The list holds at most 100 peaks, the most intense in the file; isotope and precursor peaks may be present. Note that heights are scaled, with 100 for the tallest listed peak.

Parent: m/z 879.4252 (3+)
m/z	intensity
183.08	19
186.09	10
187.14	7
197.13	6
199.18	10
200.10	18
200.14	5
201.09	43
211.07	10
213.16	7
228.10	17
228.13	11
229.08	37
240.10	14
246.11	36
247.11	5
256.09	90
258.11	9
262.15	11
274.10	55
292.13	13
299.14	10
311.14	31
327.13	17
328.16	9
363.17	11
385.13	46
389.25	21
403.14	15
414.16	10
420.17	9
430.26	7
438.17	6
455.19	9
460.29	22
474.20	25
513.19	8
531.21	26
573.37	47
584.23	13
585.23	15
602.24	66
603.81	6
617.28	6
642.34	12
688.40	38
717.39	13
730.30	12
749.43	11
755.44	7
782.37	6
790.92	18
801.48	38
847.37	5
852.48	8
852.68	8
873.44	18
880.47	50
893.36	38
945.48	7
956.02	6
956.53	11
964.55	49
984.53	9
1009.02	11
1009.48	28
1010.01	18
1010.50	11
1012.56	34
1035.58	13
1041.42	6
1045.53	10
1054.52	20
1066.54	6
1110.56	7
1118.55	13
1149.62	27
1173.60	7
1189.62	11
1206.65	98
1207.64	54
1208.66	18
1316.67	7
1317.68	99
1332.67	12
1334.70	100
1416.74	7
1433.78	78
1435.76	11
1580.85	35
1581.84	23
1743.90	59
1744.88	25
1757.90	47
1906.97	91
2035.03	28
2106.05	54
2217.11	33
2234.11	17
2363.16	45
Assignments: y3 at 389.25, y4 at 460.29, y5 at 573.37, y6 at 688.40, y7 at 801.48, y8 at 964.55, y9 at 1035.58, y10 at 1149.62, y11 at 1206.65, y12 at 1334.70, y13 at 1433.78, y13++ at 717.39, y14 at 1580.85, y14++ at 790.92, y15 at 1743.90, y16 at 1906.97, y17 at 2035.03, y18 at 2106.05, y19 at 2234.11, y20 at 2363.16, b2 at 274.10, b3 at 403.14, b4 at 531.21, b5 at 602.24, b6 at 730.30, b7 at 893.36, y11-NH3 at 1189.62, y12-NH3 at 1317.68, y13-NH3 at 1416.74, y16-NH3++ at 945.48, y17-H2O++ at 1009.02, y19-NH3 at 2217.11, b2-H2O at 256.09, b3-H2O at 385.13, b4-H2O at 513.19, b5-H2O at 584.23, a2 at 246.11, internal-QG at 186.09, internal-QA at 200.10, internal-VQ-CO at 200.14, internal-VQ at 228.13, internal-EQ-H2O at 240.10, internal-EQ at 258.11, internal-QY at 292.13, internal-YY-CO at 299.14, internal-YF at 311.14, internal-YY at 327.13, internal-QAQ at 328.16, internal-AQY at 363.17, internal-QYY at 455.19, internal-YYF at 474.20, a2 isotope at 247.11, y14 isotope at 1581.84
ID: [+57.0215]-DTEQAQYYFVQGNAYLDLANKK
Assignment confidence: 0.45
Not ruled out: D[+57.0215]TEQAQYYFVQGNAYLDLANKK 0.25

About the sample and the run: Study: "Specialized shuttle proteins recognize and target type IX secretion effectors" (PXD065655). Sample species: Flavobacterium johnsoniae. Sample details: strain: CJ1827 (streptomycin-resistant derivative of ATCC 17061); material: cell lysate; medium: Casitone Yeast Extract (CYE); extract: anti-GFP co-immunoprecipitation after DSSO cross-linking. Digestion: trypsin. The instrument was Q Exactive Plus. Charge deconvolution was applied to those fragments whose charge was readable.